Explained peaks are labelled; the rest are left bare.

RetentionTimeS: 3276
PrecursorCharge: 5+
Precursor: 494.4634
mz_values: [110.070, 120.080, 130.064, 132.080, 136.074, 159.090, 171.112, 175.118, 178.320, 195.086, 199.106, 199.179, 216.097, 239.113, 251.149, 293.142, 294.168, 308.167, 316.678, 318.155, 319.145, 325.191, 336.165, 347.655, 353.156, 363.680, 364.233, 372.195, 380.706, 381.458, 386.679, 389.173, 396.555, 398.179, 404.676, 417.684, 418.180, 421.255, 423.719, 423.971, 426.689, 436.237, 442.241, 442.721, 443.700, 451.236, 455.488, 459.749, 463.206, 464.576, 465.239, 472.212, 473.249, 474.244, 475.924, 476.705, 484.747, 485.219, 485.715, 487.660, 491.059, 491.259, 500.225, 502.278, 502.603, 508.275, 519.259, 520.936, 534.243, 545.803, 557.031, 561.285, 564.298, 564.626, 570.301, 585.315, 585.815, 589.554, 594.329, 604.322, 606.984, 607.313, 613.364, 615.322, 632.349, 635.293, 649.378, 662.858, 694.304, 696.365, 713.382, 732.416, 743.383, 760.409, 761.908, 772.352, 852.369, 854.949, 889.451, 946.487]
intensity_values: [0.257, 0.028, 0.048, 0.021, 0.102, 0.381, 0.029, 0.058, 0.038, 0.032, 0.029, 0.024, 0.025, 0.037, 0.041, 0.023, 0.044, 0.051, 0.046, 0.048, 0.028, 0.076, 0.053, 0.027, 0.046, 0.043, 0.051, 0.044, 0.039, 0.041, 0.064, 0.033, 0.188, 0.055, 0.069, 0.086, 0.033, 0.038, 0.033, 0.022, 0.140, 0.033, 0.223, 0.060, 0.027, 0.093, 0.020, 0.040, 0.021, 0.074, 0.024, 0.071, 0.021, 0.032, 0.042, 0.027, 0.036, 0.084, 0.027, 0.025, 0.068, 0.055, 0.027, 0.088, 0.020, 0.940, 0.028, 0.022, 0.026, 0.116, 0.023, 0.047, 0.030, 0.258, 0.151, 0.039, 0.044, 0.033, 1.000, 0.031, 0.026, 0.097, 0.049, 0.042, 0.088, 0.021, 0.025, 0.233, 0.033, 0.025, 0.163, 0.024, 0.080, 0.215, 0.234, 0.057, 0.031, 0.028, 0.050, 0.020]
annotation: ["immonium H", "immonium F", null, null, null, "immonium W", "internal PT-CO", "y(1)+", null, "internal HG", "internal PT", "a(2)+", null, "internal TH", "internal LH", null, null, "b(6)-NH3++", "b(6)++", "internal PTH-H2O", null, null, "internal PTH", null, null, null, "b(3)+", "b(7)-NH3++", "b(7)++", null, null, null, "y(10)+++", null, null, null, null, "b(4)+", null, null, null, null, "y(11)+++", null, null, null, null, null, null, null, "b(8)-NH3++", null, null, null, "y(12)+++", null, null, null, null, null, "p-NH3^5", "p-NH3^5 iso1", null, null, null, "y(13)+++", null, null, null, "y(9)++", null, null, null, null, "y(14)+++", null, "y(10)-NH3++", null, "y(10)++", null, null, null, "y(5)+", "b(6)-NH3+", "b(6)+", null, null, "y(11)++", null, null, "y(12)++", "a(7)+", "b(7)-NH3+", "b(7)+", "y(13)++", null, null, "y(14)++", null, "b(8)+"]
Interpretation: LLHGPNQWPTHPSSFRPVLER
Est. probability: 99%
Molecular formula: C113H170N34O29
Monoisotopic mass: 2467.2873 Da
Matched intensity: 65%
Bonds covered: 11 of 20
Observed mass: 2467.281 Da

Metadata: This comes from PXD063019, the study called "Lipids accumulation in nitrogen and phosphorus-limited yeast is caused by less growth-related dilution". The study's record names Yarrowia lipolytica and Rhodotorula toruloides. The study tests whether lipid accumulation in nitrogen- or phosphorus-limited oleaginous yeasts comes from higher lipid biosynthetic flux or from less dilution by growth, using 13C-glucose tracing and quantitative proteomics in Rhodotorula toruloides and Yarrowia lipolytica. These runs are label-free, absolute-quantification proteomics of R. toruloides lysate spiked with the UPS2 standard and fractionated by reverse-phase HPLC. Conditions of this sample: strain: IFO0880; material: cells; method: label-free data-dependent acquisition, Orbitrap Fusion Lumos. The protease here was trypsin. Fragmentation | HCD.